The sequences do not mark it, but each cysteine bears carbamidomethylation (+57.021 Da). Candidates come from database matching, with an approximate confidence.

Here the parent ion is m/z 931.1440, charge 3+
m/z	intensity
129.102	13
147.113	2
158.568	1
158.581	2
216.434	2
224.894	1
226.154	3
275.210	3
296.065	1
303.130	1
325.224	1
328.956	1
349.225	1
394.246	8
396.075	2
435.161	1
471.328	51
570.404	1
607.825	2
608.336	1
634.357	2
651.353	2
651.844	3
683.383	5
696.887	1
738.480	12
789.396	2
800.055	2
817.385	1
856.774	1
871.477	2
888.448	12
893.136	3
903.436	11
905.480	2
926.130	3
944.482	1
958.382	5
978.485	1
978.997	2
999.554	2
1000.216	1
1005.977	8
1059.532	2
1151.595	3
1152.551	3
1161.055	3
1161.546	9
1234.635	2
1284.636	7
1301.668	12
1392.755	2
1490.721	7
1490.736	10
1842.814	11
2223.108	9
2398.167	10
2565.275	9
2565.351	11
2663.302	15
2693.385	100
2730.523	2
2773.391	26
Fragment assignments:
147.113	y1
275.210	y2
471.328	y4
570.404	y5
738.480	y7
905.480	y8
1490.736	y13
789.396	y14^2
2398.167	y22
2663.302	y25
226.154	b2
394.246	b4
999.554	b10
607.825	b12^2
1301.668	b13
651.353	b13^2
1161.055	b22^2
129.102	y1-18
888.448	y8-17
1392.755	y13-98
696.887	y13-98^2
1234.635	y24-98^2
2565.351	y25-98
1284.636	b13-17
978.485	b19-98^2
2223.108	b22-98
1152.551	b22-17^2
303.130	int. SQS
325.224	int. PVK
435.161	int. S(ph)PAV
Putative IDs: {"KPPAPPSPVQSQSPSTNWS(ph)PAVPVKK": "90%"}
Precursor mass error: -0.1 ppm
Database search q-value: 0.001
Organism: Homo sapiens
Observed mass: 2790.410 Da

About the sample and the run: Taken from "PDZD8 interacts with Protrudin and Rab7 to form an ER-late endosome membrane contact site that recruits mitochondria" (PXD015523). Sampled organism(s): Homo sapiens. Experimental condition: strain: HCT116; material: cells; treatment: DSP crosslinking; extract: immunoprecipitation, on-bead tryptic digest. The proteins underwent trypsin digestion. The instrument used was Q Exactive Plus. The peak lists were processed by MaxQuant, which moves fragments of known charge to their 1+ m/z.